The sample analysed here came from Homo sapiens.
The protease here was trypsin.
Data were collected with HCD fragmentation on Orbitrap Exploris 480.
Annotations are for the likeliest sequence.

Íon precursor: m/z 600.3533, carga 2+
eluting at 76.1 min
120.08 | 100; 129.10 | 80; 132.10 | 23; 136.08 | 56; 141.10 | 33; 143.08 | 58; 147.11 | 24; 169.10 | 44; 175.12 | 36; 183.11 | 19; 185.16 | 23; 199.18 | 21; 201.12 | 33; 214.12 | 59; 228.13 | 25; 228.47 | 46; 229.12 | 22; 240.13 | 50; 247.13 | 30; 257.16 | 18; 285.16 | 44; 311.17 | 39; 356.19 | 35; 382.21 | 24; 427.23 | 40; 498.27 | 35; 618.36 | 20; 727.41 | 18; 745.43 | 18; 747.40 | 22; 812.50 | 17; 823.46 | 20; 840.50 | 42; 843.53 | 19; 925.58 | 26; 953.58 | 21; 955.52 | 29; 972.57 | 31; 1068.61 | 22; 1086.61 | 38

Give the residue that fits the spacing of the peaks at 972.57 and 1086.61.
The step is 114.04; asparagine (N) has residue mass 114.04 and matches it.

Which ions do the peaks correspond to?
132.10: y1+
228.13: b2+
229.12: y2-H2O+
247.13: y2+
727.41: b6+
812.50: a7+
823.46: b7-NH3+
840.50: b7+
843.53: y7+
925.58: a8+
953.58: b8+
972.57: y8+
1068.61: b9+
1086.61: y9+

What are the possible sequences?
INEIRTLIDL
Match probability: 99%
Could also be: none

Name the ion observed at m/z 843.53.
m/z 843.53, ion y7+, the last 7 residues (IRTLIDL), charge 1+.

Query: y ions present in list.
y1, y2, y7, y8 and y9.

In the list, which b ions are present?
b2, b6, b7, b8 and b9.

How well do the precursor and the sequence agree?
Error in ppm: -0.1 (calculated m/z 600.3533).